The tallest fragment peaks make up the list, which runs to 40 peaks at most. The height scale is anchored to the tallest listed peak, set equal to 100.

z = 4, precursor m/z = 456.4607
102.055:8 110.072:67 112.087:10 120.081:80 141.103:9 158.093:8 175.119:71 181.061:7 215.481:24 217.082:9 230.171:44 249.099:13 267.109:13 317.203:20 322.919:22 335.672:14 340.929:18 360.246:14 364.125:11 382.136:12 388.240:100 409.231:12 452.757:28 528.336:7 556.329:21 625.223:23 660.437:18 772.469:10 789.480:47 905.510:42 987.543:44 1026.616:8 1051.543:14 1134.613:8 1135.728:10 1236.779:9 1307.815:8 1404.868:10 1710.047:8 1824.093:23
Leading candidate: DEHQDFM[Oxidation]DEQK[TMT6plex]R (secure, 99%)
Formula: C72[13C]4H116N21[15N]O28S
Calculated mass: 1821.8155 Da
Precursor error: -1.0 ppm
Bond coverage: 7 of 11
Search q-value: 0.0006
Protein match: Small ribosomal subunit protein mS33 (MRPS33, Q9Y291)
Precursor neutral mass: 1821.814 Da
Order not shown by the fragments: D1-H3, Q4-D5, Q10-K11
Matched peaks: 175.12 y1, 660.44 y3, 789.48 y4, 452.76 y5^2, 1051.54 y6, 382.14 b3, 625.22 b5, 158.09 y1-NH3, 987.54 y6-CH4SO, 1134.61 y7-CH4SO, 364.13 b3-H2O, 217.08 a2, 249.10 int(EH-H2O), 267.11 int(EH), 102.06 E immonium, 110.07 H immonium, 112.09 R-NH3 immonium, 120.08 F immonium, 230.17 cleaved tag

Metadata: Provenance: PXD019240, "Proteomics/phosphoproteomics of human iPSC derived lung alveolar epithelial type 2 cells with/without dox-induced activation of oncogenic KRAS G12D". The biological material was derived from Homo sapiens. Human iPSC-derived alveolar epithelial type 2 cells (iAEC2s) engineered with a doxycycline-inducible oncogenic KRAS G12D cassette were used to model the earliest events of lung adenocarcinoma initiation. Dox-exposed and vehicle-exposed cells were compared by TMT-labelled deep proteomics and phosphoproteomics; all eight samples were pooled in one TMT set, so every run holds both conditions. Conditions of this sample: strain: iPSC line with NKX2-1 GFP and SFTPC tdTomato reporters; material: iPSC-derived alveolar epithelial type 2 cells; genotype: doxycycline-inducible KRAS G12D in AAVS1; extract: whole proteome; tmt mix: doxycycline vs vehicle. Proteins were cut into peptides with trypsin. Acquisition instrument: Q Exactive HF-X. Fragment m/z values are singly charged equivalents where a charge could be assigned, and as recorded otherwise.